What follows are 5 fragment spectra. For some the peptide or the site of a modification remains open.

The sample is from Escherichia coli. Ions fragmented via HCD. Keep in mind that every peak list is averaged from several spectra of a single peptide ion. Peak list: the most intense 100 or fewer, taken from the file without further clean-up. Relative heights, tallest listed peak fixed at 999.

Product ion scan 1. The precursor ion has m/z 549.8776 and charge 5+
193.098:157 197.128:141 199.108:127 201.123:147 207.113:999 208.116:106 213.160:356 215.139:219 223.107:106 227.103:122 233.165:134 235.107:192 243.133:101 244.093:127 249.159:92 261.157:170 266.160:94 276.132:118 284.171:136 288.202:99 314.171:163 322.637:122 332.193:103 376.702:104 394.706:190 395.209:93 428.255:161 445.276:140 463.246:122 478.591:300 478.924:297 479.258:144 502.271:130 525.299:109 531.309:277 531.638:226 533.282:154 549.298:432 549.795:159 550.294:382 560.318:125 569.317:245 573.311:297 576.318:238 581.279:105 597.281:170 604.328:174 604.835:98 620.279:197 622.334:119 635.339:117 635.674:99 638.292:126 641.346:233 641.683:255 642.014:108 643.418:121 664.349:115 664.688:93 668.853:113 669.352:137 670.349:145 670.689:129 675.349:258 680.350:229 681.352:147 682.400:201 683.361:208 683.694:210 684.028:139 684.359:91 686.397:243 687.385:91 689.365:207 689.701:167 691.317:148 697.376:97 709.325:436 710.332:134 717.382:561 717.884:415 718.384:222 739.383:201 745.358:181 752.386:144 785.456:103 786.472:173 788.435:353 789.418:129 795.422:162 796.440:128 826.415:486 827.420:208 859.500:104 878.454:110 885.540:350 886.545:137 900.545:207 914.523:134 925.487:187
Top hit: SFQDTTGSGTGDLRGVIQHLDYLHK (prob. 99%)
Annotated peaks: a2 207.11, a2 iso1 208.12, b2 235.11, y2-H2O 266.16, y2 284.17, y7 2+ 463.25, y13 3+ 531.31, y13 3+ iso1 531.64, y4 560.32, y16 3+ 622.33, y17 3+ 641.35, y17 3+ iso1 641.68, y17 3+ iso2 642.01, y18 3+ 670.35, y18 3+ iso1 670.69, y5 675.35, y19 3+ 689.37, y19 3+ iso1 689.70, y6 788.44, y13 2+ 796.44, y7 925.49

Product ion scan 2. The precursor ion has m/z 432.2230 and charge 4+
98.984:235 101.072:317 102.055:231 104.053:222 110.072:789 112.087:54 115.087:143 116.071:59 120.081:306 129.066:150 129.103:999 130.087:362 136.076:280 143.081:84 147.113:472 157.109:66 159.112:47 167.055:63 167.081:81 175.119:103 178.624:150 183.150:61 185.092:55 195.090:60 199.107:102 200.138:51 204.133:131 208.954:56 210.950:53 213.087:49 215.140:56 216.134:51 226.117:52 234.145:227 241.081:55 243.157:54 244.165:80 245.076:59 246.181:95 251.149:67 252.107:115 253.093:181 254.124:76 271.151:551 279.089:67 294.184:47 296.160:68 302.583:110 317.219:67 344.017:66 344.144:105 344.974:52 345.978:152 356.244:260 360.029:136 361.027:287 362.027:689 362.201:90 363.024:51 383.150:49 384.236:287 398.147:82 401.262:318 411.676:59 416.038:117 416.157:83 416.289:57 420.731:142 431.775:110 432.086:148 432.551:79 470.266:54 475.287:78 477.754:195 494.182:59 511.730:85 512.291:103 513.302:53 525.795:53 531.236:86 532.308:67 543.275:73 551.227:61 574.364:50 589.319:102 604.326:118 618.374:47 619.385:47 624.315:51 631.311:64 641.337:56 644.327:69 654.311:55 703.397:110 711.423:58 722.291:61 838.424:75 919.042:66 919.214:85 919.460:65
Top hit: RNIQEMGGHVEIQSK (prob. 99%)
Annotated peaks: imm. Q 101.07, imm. E 102.06, imm. M 104.05, imm. H 110.07, imm. R-NH3 112.09, y1-H2O 129.10, y1-NH3 130.09, b2 2+ 136.08, y1 147.11, y2-H2O 216.13, y2 234.15, a2 243.16, int(GGH) 252.11, b2-NH3 254.12, b2 271.15, a3 356.24, y3 362.20, int(MGGH) 383.15, b3 384.24, y7 2+ 420.73, int(VEIQ) 470.27, y4 475.29, y9 2+ 477.75, b4 512.29, b4 iso1 513.30, y10 2+ 543.28, y5 604.33, b5-NH3 624.32, b5 641.34, y6 703.40

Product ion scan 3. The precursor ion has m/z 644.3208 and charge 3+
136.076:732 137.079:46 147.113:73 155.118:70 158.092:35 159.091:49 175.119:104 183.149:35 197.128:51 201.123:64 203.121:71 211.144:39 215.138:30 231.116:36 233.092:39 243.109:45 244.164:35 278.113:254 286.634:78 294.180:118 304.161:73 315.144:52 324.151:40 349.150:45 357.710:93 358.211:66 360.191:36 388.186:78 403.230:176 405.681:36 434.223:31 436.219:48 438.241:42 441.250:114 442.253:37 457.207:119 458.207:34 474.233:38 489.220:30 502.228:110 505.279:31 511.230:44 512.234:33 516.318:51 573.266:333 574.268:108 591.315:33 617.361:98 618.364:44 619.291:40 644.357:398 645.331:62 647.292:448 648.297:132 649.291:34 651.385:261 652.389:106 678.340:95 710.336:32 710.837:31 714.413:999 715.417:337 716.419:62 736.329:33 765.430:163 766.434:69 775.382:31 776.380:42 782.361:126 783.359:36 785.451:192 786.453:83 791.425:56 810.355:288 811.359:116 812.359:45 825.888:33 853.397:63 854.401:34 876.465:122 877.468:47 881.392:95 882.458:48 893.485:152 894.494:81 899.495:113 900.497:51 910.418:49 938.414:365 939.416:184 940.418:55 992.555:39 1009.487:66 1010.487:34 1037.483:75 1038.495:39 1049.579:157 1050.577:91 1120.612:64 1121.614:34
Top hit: RSMNTGYAGVQN(deam)PLFFK (prob. 90%) or RSMNTGYAGVQ(deam)NPLFFK (prob. 5%)
The doubt is over which residue is modified.
Annotated peaks for the leading candidate: imm. Y 136.08, imm. Y iso1 137.08, y1 147.11, b5-H2O 2+ 286.63, y2 294.18, b6-H2O 2+ 315.14, b6 2+ 324.15, int(GYAG) 349.15, int(PLF) 358.21, b7 2+ 405.68, y3 441.25, y3 iso1 442.25, b4 489.22, int(PLFF) 505.28, a6 619.29, b6 647.29, b6 iso1 648.30, b6 iso2 649.29, y5 651.39, y5 iso1 652.39, a7 782.36, a7 iso1 783.36, b7 810.36, b7 iso1 811.36, b7 iso2 812.36, a8 853.40, a8 iso1 854.40, b8 881.39, a9 910.42, b9 938.41, b9 iso1 939.42, b9 iso2 940.42, a10 1009.49, a10 iso1 1010.49, b10 1037.48, b10 iso1 1038.50

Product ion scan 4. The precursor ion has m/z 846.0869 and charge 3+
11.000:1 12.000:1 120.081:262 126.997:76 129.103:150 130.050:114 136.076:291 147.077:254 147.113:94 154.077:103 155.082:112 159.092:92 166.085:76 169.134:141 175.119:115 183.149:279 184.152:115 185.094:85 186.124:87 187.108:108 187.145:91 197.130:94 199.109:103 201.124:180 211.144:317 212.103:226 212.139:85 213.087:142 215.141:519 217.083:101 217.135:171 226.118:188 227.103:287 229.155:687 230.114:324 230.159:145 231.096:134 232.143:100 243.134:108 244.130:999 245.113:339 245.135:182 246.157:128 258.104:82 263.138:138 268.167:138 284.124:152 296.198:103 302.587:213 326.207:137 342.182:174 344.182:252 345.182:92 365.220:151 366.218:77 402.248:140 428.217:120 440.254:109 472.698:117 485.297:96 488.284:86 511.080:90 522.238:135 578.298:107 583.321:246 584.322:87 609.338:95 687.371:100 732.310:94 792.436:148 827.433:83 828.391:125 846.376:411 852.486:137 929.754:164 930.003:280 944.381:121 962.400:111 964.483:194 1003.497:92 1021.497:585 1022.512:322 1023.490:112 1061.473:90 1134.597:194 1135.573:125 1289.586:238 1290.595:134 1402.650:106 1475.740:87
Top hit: RNTMDN(deam)GATVLDILGGDNYLGLGR (prob. 75%) or RN(deam)TMDNGATVLDILGGDNYLGLGR (prob. 15%)
The doubt is over which residue is modified.
Annotated peaks for the leading candidate: b2 2+ 136.08, y1 175.12, int(GAT-H2O) 212.10, int(GAT) 230.11, y2 232.14, y4 402.25, b9-H2O 2+ 472.70, b10-H2O 2+ 522.24, y7 792.44, b9-H2O 944.38, b9 962.40, y9 964.48, y10-H2O 1003.50, y10 1021.50, y10 iso1 1022.51, b10 1061.47, y11 1134.60, b12 1289.59, b12 iso1 1290.60, b13 1402.65, y14 1475.74

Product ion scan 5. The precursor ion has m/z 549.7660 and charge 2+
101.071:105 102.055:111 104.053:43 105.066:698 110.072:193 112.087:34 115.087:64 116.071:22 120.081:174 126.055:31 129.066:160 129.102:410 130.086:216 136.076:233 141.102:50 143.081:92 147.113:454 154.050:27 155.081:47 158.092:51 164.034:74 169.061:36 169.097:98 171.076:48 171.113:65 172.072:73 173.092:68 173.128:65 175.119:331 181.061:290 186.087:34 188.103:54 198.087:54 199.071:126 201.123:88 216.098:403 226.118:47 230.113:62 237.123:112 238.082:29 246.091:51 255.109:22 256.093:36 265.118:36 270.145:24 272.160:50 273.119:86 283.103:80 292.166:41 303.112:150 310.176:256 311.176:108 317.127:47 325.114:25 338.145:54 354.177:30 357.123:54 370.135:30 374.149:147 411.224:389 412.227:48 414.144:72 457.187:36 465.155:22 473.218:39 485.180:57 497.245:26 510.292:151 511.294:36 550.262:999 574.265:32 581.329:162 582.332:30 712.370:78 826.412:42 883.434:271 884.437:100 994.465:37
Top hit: SQGNMAVTYK (prob. 99%)
Annotated peaks: imm. Q 101.07, imm. M 104.05, y1-H2O 129.10, y1-NH3 130.09, imm. Y 136.08, y1 147.11, a2 188.10, b2-H2O 198.09, b2-NH3 199.07, b2 216.10, b3-H2O 255.11, b3-NH3 256.09, int(AVT) 272.16, b3 273.12, y2-H2O 292.17, int(GNM) 303.11, y2 310.18, y2 iso1 311.18, int(NMA) 317.13, b4-NH3 370.14, int(GNMA) 374.15, y3 411.22, y3 iso1 412.23, y9-H2O 2+ 497.25, y4 510.29, y4 iso1 511.29, y5 581.33, y5 iso1 582.33, y6 712.37, y7 826.41, y8 883.43, y8 iso1 884.44, y9-NH3 994.47